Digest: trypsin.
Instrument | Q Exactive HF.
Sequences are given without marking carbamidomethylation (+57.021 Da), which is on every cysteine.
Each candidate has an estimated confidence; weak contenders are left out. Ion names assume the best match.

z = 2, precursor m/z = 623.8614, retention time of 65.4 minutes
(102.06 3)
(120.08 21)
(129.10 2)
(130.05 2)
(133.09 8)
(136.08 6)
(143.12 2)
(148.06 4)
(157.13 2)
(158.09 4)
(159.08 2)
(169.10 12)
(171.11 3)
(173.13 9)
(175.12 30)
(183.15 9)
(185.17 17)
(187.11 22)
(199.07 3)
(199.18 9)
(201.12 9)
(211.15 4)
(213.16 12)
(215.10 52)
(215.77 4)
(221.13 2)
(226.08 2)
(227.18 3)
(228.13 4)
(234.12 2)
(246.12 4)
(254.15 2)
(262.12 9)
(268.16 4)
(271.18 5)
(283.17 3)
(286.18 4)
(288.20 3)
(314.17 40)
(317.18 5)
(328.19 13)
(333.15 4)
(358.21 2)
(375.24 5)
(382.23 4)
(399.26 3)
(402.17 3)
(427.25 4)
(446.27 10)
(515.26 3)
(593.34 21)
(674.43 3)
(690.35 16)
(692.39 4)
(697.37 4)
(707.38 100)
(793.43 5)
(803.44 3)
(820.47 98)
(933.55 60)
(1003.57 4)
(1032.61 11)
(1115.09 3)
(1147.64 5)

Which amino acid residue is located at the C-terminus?
Arginine (R)

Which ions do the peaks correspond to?
120.08 -> imm. F, 158.09 -> y(1)-NH3, 159.08 -> AS internal, 173.13 -> SL-CO internal, 175.12 -> y(1), 185.17 -> VL-CO internal, 187.11 -> a(2), 199.18 -> LI-CO internal, 201.12 -> SL internal, 213.16 -> VL internal, 215.10 -> b(2), 227.18 -> LI internal, 228.13 -> IN internal, 234.12 -> NF-CO internal, 262.12 -> NF internal, 271.18 -> y(2)-NH3, 286.18 -> a(3), 288.20 -> y(2), 314.17 -> b(3), 328.19 -> DVL internal, 333.15 -> NFA internal, 358.21 -> y(3)-NH3, 375.24 -> y(3), 399.26 -> a(4), 427.25 -> b(4), 446.27 -> y(4), 593.34 -> y(5), 690.35 -> y(6)-NH3, 707.38 -> y(6), 803.44 -> y(7)-NH3, 820.47 -> y(7), 933.55 -> y(8), 1032.61 -> y(9), 1147.64 -> y(10)

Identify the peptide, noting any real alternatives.
VDVLINFASLR (99%)

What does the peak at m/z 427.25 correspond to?
m/z 427.25 corresponds to b(4), i.e. the first 4 residues (VDVL), charge 1+.

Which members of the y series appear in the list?
y1, y2, y3, y4, y5, y6, y7, y8, y9 and y10.

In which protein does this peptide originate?
ATP-citrate synthase (Acly, Q91V92), residues 556 to 566.

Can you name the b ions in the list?
b2, b3 and b4.